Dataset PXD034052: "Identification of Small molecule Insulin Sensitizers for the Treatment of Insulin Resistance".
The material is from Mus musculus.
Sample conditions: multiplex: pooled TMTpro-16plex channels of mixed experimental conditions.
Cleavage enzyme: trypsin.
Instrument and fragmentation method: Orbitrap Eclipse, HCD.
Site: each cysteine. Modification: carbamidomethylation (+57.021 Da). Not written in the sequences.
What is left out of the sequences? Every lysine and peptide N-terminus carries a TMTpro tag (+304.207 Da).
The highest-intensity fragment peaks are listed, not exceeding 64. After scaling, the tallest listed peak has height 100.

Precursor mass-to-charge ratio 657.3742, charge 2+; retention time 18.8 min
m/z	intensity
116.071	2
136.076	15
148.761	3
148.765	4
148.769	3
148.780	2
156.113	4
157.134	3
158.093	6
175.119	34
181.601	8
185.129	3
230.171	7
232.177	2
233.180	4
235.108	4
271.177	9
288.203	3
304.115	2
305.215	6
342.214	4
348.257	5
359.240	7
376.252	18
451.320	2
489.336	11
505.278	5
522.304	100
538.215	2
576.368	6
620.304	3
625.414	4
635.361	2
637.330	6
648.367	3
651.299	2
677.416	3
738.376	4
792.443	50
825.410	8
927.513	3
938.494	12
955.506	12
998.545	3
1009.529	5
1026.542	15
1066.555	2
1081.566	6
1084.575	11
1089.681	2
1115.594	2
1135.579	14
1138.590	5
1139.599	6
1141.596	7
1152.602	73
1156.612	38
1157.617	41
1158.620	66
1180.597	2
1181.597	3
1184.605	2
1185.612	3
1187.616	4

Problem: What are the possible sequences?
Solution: ALSTDYALR
Match confidence: 99%

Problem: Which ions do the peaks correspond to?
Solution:
522.304 y(4)
792.443 b(5)
175.119 y(1)
376.252 b(1)
136.076 immonium Y
1026.542 b(7)
955.506 b(6)
938.494 y(8)
489.336 b(2)
271.177 y(2)-NH3
825.410 y(7)
359.240 y(3)
158.093 y(1)-NH3
305.215 tag ion
576.368 b(3)
637.330 y(5)
348.257 a(1)
505.278 y(4)-NH3
342.214 y(3)-NH3
235.108 int(YA)
738.376 y(6)
927.513 a(6)
157.134 int(AL-CO)
677.416 b(4)
620.304 y(5)-NH3
648.367 parent-H2O++
288.203 y(2)
185.129 int(AL)
998.545 a(7)
304.115 int(STD)

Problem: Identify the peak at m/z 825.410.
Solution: mz=825.410; ion=y(7); description=the last 7 residues (STDYALR), charge 1+